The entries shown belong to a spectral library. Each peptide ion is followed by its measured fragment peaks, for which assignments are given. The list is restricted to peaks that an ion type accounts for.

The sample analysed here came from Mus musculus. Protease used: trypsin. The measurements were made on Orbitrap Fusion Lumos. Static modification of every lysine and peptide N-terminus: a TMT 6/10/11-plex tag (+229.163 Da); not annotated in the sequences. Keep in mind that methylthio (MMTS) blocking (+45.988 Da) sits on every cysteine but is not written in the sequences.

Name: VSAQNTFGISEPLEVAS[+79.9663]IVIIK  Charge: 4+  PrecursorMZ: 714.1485
120.080	39	imm. F
183.149	13	PL-CO internal
211.144	15	PL internal
230.170	53	cleaved tag
243.133	30	LE internal
340.186	40	EPL internal
376.275	82	y(1)
439.254	17	PLEV internal
471.348	15	y(2)-H2O
487.307	25	b(3)
489.359	100	y(2)
602.443	96	y(3)
615.366	52	b(4)
696.954	14	y(11)-H3PO4 2+
701.512	53	y(4)
729.409	24	b(5)
812.452	18	b(6)-H2O
830.456	41	b(6)
954.653	31	y(7)-H3PO4
977.524	14	b(7)
1034.545	53	b(8)
1363.703	13	b(11)
Confidence in the match: 0.99

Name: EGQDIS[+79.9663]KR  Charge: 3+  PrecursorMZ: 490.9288
175.119	5	y(1)
230.170	5	cleaved tag
266.692	3	y(2) 2+
301.203	2	y(3)-H3PO4 2+
357.745	45	y(4)-H3PO4 2+
359.212	2	b(1)
416.234	1	b(2)
458.269	100	p-H3PO4 3+
507.798	3	y(7)-H3PO4 2+
544.292	3	b(3)
599.843	2	b(7)-H3PO4 2+
659.319	25	b(4)
Confidence in the match: 0.99

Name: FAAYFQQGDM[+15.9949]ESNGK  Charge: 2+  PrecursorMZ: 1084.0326
230.170	100	cleaved tag
349.244	19	a(1)
376.276	19	y(1)
377.238	38	b(1)
420.281	9	a(2)
433.297	19	y(2)
448.275	46	b(2)
519.312	58	b(3)
547.339	11	y(3)
634.372	28	y(4)
654.382	16	a(4)
682.376	42	b(4)
763.415	9	y(5)
801.449	10	a(5)
829.444	26	b(5)
846.453	22	y(6)-CH4SO
957.502	14	b(6)
1018.500	22	y(8)-CH4SO
1146.558	9	y(9)-CH4SO
1257.603	17	b(9)
1258.607	21	b(9) isotope
1421.682	9	y(11)-CH4SO
1422.687	13	y(11)-CH4SO isotope
Confidence in the match: 0.99

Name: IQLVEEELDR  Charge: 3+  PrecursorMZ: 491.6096
102.055	9	imm. E
158.092	3	y(1)-NH3
175.119	18	y(1)
230.170	9	cleaved tag
231.097	3	EE-CO internal
241.082	8	EE-H2O internal
259.092	5	EE internal
272.135	5	y(2)-H2O
273.119	7	y(2)-NH3
290.146	33	y(2)
315.259	4	a(1)
343.254	18	b(1)
370.124	3	EEE-H2O internal
386.203	3	y(3)-NH3
388.135	3	EEE internal
403.230	22	y(3)
443.318	4	a(2)
471.312	100	b(2)
514.261	4	y(4)-H2O
532.272	17	y(4)
556.402	20	a(3)
584.396	97	b(3)
643.305	6	y(5)-H2O
655.470	3	a(4)
661.315	28	y(5)
683.465	21	b(4)
772.346	18	y(6)-H2O
790.357	56	y(6)
812.507	9	b(5)
889.424	7	y(7)
941.549	3	b(6)
Confidence in the match: 0.99